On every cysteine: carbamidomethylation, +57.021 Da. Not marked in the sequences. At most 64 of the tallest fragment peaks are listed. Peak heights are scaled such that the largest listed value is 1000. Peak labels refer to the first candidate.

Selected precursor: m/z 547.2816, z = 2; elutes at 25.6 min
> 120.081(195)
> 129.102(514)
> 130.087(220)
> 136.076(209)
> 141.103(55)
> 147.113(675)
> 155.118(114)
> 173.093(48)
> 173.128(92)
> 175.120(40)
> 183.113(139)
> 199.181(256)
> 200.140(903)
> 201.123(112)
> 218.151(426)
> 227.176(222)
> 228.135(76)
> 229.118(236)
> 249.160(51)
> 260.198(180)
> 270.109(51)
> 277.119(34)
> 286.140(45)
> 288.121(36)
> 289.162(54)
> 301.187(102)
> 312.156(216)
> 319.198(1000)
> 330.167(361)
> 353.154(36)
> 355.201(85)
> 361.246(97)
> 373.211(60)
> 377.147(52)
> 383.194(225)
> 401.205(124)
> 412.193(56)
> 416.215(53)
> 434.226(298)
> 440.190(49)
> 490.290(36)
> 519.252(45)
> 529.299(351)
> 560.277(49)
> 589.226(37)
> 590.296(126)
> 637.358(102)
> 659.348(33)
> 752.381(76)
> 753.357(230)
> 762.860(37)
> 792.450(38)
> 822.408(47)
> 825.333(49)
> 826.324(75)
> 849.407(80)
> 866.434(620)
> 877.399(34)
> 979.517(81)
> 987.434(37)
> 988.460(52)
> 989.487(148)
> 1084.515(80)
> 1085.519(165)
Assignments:
| m/z | ion |
|---|---|
| 147.113 | y_1 +K |
| 260.198 | y_2 +L |
| 361.246 | y_3 +T |
| 490.290 | y_4 +E |
| 637.358 | y_5 +F |
| 752.381 | y_6 +D |
| 866.434 | y_7 +N |
| 979.517 | y_8 +I |
| 228.135 | b_2 +NI |
| 129.102 | y_1-H2O |
| 130.087 | y_1-NH3 |
| 849.407 | y_7-NH3 |
| 200.140 | a_2 |
| 377.147 | int NDF |
| 120.081 | imm F |
Best hit: NINDFETLK, 0.99
Mods: none
Calculated mass: 1092.5451 Da
Bond coverage: 8 of 8
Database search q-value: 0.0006

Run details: Sample conditions: organism: Plasmodium falciparum; strain: NF54; extract: streptavidin pull-down of biotinylated proteins; method: nanoLC-MS/MS Orbitrap Exploris 480 DDA positive mode. Digestion: trypsin. Spectra were acquired by HCD fragmentation.